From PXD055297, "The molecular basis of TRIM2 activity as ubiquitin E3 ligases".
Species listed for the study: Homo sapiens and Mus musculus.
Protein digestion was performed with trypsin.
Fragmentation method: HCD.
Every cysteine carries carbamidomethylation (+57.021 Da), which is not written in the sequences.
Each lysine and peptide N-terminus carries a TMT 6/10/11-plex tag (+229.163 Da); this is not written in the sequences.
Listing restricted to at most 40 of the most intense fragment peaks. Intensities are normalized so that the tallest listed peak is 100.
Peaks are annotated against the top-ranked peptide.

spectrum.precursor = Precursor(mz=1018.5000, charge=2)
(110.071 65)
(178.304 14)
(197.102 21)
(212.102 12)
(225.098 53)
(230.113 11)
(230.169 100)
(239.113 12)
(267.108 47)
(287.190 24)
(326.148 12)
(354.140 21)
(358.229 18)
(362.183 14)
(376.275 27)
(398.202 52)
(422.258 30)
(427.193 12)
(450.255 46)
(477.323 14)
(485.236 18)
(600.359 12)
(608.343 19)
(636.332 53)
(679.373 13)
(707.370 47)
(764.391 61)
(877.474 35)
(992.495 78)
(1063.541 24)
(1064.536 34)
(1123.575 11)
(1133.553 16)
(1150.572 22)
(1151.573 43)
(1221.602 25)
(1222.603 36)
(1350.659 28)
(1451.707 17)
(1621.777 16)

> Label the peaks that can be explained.
immonium H: 110.071
internal SH-CO: 197.102
internal QT-H2O: 212.102
internal SH: 225.098
internal QT: 230.113
intact tag: 230.169
internal HE-CO: 239.113
internal HE: 267.108
b1: 287.190
internal SHE: 354.140
y3: 398.202
a2: 422.258
internal TTSH: 427.193
b2: 450.255
y4: 485.236
a3: 608.343
b3: 636.332
a4: 679.373
b4: 707.370
b5: 764.391
b6: 877.474
b7: 992.495
b8: 1063.541
b9: 1150.572
b10: 1221.602
b10 13C: 1222.603
b14-NH3: 1621.777

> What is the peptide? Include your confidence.
1. GYWAGLDASAQTTSHEL - near certain

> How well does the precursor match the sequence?
Calculated m/z 1018.4998 implies an error of +0.2 ppm.

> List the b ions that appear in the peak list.
b1, b2, b3, b4, b5, b6, b7, b8, b9 and b10.